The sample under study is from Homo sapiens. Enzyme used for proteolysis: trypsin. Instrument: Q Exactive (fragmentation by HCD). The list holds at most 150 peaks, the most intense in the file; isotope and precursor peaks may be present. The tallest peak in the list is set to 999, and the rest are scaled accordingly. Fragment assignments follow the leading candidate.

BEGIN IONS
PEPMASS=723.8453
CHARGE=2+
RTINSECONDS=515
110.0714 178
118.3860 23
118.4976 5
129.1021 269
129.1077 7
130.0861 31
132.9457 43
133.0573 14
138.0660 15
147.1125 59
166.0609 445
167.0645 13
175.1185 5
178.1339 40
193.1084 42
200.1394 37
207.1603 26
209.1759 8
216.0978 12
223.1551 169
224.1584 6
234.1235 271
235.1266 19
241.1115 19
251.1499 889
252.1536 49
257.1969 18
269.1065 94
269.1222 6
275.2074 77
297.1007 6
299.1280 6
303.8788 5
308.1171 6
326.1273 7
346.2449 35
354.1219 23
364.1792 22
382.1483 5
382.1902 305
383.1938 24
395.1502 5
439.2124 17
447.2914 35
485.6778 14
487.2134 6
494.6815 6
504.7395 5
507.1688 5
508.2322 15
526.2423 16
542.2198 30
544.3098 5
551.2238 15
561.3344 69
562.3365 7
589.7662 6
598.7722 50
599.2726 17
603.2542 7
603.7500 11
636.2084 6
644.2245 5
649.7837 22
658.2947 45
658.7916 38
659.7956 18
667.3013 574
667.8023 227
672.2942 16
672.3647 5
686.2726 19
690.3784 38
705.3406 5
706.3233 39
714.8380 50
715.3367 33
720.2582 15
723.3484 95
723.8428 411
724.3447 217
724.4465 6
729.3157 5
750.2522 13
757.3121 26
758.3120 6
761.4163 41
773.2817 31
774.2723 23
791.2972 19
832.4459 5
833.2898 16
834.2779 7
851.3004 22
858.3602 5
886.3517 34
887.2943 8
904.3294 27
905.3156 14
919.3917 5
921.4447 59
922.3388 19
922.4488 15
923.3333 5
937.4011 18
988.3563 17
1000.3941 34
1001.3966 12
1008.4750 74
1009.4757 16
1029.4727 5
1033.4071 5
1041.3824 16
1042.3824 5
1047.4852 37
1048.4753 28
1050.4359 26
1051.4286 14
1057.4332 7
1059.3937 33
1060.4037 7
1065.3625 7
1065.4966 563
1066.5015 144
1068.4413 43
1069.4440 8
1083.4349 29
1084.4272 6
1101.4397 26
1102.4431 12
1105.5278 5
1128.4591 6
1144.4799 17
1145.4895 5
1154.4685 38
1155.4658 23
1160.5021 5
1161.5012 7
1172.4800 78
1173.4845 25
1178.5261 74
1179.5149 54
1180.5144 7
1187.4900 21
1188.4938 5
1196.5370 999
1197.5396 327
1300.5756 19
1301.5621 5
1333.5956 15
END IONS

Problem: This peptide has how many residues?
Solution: 13 residues in total.

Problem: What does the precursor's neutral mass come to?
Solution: The calculation (m/z − 1.00728) × 2 returns 1445.676 Da.

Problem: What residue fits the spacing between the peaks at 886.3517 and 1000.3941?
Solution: The gap is 114.0424, which matches asparagine (N), residue mass 114.0429.

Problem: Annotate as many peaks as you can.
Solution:
147.11 y1 +K
275.21 y2 +K
346.24 y3 +A
447.29 y4 +T
561.33 y5 +N
690.38 y6 +E
761.42 y7 +A
921.44 y8 +C(cam)
1008.48 y9 +S
504.74 y9(2+)
1065.50 y10 +G
1196.54 y11 +M
598.77 y11(2+)
1333.60 y12 +H
667.30 y12(2+)
251.15 b2 +IH
382.19 b3 +M
439.21 b4 +G
526.24 b5 +S
686.27 b6 +C(cam)
757.31 b7 +A
886.35 b8 +E
1000.39 b9 +N
1101.44 b10 +T
551.22 b10(2+)
1172.48 b11 +A
1300.58 b12 +K
129.10 y1-18
130.09 y1-17
257.20 y2-18
544.31 y5-17
672.36 y6-18
1047.49 y10-18
1048.48 y10-17
1178.53 y11-18
1179.51 y11-17
589.77 y11-18(2+)
658.29 y12-18(2+)
364.18 b3-18
508.23 b5-18
1083.43 b10-18
542.22 b10-18(2+)
1154.47 b11-18
223.16 a2
729.32 a7
858.36 a8
1144.48 a11
714.84 precursor-18(2+)
723.84 precursor(2+)
200.14 int(AK)
216.10 int(NT)
241.11 int(HM-28)
269.11 int(HM)
326.13 int(HMG)
110.07 imm H
224.16 a2+i
252.15 b2+i
383.19 b3+i
562.34 y5+i
599.27 y11(2+)+i
658.79 y12-18(2+)+i
667.80 y12(2+)+i
715.34 precursor-18(2+)+i
724.34 precursor(2+)+i
758.31 b7+i
922.45 y8+i
1001.40 b9+i
1009.48 y9+i
1066.50 y10+i
1102.44 b10+i
1145.49 a11+i
1155.47 b11-18+i
1173.48 b11+i
1180.51 y11-17+i
1197.54 y11+i

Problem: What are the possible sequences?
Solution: IHMGSC(cam)AENTAKK (confidence 99%)

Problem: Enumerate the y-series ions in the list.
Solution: y1, y2, y3, y4, y5, y6, y7, y8, y9, y10, y11 and y12.